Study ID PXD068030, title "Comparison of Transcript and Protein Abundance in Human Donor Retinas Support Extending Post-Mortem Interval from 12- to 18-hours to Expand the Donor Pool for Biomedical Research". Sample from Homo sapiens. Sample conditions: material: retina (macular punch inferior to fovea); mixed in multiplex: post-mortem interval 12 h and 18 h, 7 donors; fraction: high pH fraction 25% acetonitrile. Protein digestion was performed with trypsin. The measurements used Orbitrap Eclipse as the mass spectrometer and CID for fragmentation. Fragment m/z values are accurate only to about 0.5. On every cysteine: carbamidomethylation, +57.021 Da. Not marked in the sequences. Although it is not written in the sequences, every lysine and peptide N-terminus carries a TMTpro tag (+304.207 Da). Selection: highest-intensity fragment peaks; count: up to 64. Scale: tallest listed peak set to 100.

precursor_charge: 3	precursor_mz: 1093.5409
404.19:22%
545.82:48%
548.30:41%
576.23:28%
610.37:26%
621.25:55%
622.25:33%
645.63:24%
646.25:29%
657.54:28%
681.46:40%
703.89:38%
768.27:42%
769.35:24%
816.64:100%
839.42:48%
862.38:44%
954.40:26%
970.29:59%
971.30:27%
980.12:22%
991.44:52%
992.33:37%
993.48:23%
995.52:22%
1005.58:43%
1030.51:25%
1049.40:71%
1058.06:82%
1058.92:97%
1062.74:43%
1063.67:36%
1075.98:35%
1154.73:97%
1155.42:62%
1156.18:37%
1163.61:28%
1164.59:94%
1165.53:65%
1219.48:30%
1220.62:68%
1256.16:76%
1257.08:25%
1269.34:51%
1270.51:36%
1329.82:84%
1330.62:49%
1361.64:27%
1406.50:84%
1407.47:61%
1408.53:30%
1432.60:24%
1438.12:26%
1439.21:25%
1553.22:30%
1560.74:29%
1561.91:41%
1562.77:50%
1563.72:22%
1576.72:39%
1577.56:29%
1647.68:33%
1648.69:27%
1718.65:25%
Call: VTAGNDEVEAAAQAAGIHDAIMAFPEGYR (firm)
PTMs: only the fixed ones
Molecular formula: C136[13C]7H221N37[15N]2O47S
Matched intensity: 56%
Cleavages seen: 17 of 28
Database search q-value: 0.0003
From protein: ATP-binding cassette sub-family B member 6 (ABCB6, Q9NP58)
Ions assigned: 816.64 = b14++ | 1406.50 = y12 | 1329.82 = b24++ | 1256.16 = b23++ | 1220.62 = b22++ | 1155.42 = b21++ | 1407.47 = y12 isotope | 970.29 = y8 | 621.25 = y5 | 991.44 = b7 | 1269.34 = y11 | 839.42 = y7 | 862.38 = b6 | 1005.58 = b18++ | 768.27 = y6 | 548.30 = a3 | 1576.72 = y14 | 703.89 = y12++ | 992.33 = b7 isotope | 1270.51 = y11 isotope | 1647.68 = y15 | 1219.48 = b9 | 1553.22 = b28++ | 1577.56 = y14 isotope | 1560.74 = b13 | 576.23 = b3 | 1361.64 = b11 | 971.30 = y8 isotope | 1648.69 = y15 isotope | 1438.12 = y28++ | 610.37 = b9++ or y17-H2O+++ | 1718.65 = y16 | 1030.51 = y20++ | 1432.60 = b12 | 769.35 = y6 isotope | 404.19 = b1